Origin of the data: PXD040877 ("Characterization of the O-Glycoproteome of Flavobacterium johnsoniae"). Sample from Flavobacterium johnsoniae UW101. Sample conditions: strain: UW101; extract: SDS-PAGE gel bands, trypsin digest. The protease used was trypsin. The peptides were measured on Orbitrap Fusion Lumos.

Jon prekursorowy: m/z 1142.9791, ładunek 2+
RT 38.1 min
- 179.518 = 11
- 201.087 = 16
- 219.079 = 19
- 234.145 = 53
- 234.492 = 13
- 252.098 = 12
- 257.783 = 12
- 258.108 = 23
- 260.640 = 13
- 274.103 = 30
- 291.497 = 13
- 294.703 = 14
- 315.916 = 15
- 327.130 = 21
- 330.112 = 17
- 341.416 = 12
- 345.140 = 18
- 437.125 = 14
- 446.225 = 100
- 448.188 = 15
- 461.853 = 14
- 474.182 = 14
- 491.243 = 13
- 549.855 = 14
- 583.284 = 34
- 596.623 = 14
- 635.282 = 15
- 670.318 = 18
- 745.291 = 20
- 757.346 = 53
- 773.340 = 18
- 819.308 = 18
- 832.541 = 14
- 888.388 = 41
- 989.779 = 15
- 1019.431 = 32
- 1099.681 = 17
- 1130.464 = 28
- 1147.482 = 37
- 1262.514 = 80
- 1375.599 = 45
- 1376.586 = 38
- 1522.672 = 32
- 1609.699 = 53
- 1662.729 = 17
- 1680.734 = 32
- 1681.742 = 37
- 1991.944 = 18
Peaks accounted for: 201.087 [int(AE)], 219.079 [b2], 234.145 [y2], 258.108 [int(EGA)], 274.103 [int(SEG)], 330.112 [b3-H2O], 345.140 [int(SEGA)], 446.225 [y4], 583.284 [y5], 670.318 [y6], 757.346 [y7], 888.388 [y8], 1019.431 [y9], 1130.464 [y10-NH3], 1147.482 [y10], 1262.514 [y11], 1375.599 [y12], 1522.672 [y13], 1609.699 [y14], 1662.729 [y15-H2O], 1680.734 [y15], 1681.742 [y15 M+1]
Putative peptide: MSEGAEASFIDQMMSSHPDSK - 99%
Modified residues: none | Formula: C93H145N25O36S3 | Monoisotopic mass: 2283.9446 Da | Backbone bonds with an ion: 14 of 20 | Protein match: Peptidase subfamily M48-like protein (Fjoh_0225, A5FNF7) | Position in protein: 222-242